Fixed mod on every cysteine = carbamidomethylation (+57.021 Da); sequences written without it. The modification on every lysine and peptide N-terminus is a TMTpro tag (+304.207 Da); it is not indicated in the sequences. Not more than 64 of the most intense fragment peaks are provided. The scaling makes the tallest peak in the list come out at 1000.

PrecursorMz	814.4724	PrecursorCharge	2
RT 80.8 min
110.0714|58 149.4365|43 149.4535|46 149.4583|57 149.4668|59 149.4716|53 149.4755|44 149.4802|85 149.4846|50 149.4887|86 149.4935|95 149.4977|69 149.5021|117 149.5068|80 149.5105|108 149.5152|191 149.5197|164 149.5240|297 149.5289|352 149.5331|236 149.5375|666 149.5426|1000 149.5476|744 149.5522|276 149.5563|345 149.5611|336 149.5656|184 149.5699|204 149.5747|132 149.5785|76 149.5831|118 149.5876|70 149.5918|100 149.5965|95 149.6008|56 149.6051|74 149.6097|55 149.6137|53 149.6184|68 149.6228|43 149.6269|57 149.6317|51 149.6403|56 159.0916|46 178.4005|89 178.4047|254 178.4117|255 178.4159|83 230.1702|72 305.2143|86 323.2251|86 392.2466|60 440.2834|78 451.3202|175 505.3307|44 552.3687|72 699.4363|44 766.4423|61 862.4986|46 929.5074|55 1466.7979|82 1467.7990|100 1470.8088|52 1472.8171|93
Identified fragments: 305.2143 cleaved tag; 392.2466 b1; 451.3202 y1; 505.3307 b2; 552.3687 y2; 699.4363 y3; 766.4423 b4; 862.4986 y4; 929.5074 b5
Best hit: SLFNYFTK (90%)
Formula: C66[13C]14H120N12[15N]4O19 | Theoretical neutral mass: 1626.9267 Da | Error: +2.2 ppm | Intensity explained: 7% | Bond coverage: 6 of 7 | Protein: Splicing factor 3A subunit 1 (SF3A1, Q15459) | Measured neutral mass: 1626.930 Da | Peptide ends: one end was not made by the enzyme | Residues the ladder does not order: F3-N4

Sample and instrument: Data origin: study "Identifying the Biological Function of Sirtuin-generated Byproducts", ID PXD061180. Organism: Homo sapiens. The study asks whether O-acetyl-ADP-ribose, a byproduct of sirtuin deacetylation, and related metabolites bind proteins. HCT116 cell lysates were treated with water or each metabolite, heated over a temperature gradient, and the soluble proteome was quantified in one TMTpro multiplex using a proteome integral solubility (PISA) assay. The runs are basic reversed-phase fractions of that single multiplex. Recorded for this sample: strain: HCT116; material: cell lysate; extract: soluble fraction after 48-58 °C heat gradient; multiplexed treatments: water control, O-acetyl-ADP-ribose, ADP-ribose, nicotinamide, NAD, AMP (1 mM each). Peptides were generated by digestion with trypsin. Recorded with HCD fragmentation (instrument: Orbitrap Fusion Lumos).